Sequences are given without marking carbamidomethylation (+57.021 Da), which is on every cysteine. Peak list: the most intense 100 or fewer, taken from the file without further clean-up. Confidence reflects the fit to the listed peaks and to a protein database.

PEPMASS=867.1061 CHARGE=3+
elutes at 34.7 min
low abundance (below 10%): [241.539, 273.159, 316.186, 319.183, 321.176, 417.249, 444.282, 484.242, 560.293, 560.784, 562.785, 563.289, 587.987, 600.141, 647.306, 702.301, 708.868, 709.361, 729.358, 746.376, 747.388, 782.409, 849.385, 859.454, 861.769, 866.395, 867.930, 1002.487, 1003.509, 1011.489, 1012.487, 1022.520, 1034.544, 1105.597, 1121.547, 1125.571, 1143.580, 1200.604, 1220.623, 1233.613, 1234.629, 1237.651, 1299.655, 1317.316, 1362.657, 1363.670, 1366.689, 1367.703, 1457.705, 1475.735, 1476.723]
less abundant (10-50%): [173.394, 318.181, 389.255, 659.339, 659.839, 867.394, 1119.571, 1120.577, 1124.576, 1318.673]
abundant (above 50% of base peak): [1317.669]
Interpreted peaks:
321.176: y3
484.242: y4
647.306: y5
746.376: y6
859.454: y7
1022.520: y8
1119.571: y9
560.293: y9^2
1233.613: y10
1362.657: y11
1475.735: y12
1011.489: b9
1124.576: b10
562.785: b10^2
1237.651: b11
1366.689: b12
729.358: y6-NH3
1457.705: y12-H2O
1220.623: b11-NH3
563.289: b10^2 isotope
1012.487: b9 isotope
1120.577: y9 isotope
1125.571: b10 isotope
1363.670: y11 isotope
1367.703: b12 isotope
Peptide matches:
#1 VTNPDRQEAILENPYIVYYSSK, probability 0.99
Formula: C117H179N29O38
Theoretical neutral mass: 2598.2966 Da
Bonds covered: 11 of 21
Source protein: Chaperonin GroEL (groEL2, A0A0D8FX83)
Position in protein: 203-224
Precursor neutral mass: 2598.296 Da
Residues the ladder does not order: V1-A9, S20-K22

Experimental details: The material is from Ferrimicrobium acidiphilum DSM 19497. Conditions of this sample: run type: fraction series; strain: DSM 19497; material: cells; fraction: basic reverse phase fraction 11. The sample was digested using trypsin. The spectra come from Orbitrap Fusion, and fragmentation was by HCD.